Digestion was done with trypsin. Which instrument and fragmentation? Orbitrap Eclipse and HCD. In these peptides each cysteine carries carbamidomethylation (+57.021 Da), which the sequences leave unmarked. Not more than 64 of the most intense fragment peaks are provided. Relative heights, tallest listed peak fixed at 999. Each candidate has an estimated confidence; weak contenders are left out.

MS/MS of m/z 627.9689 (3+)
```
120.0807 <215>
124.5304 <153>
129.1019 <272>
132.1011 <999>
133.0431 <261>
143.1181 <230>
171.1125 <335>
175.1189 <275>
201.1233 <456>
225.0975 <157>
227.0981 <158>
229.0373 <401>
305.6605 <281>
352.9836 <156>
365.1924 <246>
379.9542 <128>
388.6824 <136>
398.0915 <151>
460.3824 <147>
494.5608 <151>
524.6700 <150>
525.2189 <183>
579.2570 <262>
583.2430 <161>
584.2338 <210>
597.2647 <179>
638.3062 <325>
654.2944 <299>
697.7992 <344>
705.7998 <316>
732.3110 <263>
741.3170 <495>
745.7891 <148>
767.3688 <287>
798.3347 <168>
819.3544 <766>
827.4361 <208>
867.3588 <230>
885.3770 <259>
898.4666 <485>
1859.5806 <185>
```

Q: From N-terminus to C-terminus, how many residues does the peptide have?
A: The peptide has 17 residues.

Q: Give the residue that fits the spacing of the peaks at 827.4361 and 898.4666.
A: Difference 71.0305, in line with alanine (A) (residue mass 71.0371).

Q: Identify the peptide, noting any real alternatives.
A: VQHCICSVASDHSVGLL (almost certain, 99%)

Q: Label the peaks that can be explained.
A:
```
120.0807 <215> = unknown
124.5304 <153> = unknown
129.1019 <272> = unknown
132.1011 <999> = y1+
133.0431 <261> = imm(C(cam))
143.1181 <230> = int VA-CO
171.1125 <335> = int VA
175.1189 <275> = unknown
201.1233 <456> = unknown
225.0975 <157> = int HS
227.0981 <158> = unknown
229.0373 <401> = unknown
305.6605 <281> = unknown
352.9836 <156> = unknown
365.1924 <246> = b3+
379.9542 <128> = unknown
388.6824 <136> = unknown
398.0915 <151> = unknown
460.3824 <147> = unknown
494.5608 <151> = unknown
524.6700 <150> = unknown
525.2189 <183> = b4+
579.2570 <262> = unknown
583.2430 <161> = unknown
584.2338 <210> = unknown
597.2647 <179> = unknown
638.3062 <325> = b5+
654.2944 <299> = unknown
697.7992 <344> = b12++
705.7998 <316> = unknown
732.3110 <263> = b13-H2O++
741.3170 <495> = b13++
745.7891 <148> = unknown
767.3688 <287> = unknown
798.3347 <168> = b6+
819.3544 <766> = b15++
827.4361 <208> = y8+
867.3588 <230> = b7-H2O+
885.3770 <259> = b7+
898.4666 <485> = y9+
1859.5806 <185> = unknown
```

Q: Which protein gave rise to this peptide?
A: WD repeat-containing protein 7 (WDR7, Q9Y4E6), residues 529 to 545.

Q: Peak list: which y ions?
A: y1, y8 and y9.

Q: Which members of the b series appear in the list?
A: b3, b4, b5, b6, b7, b12, b13 and b15.

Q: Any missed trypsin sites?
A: No site was missed.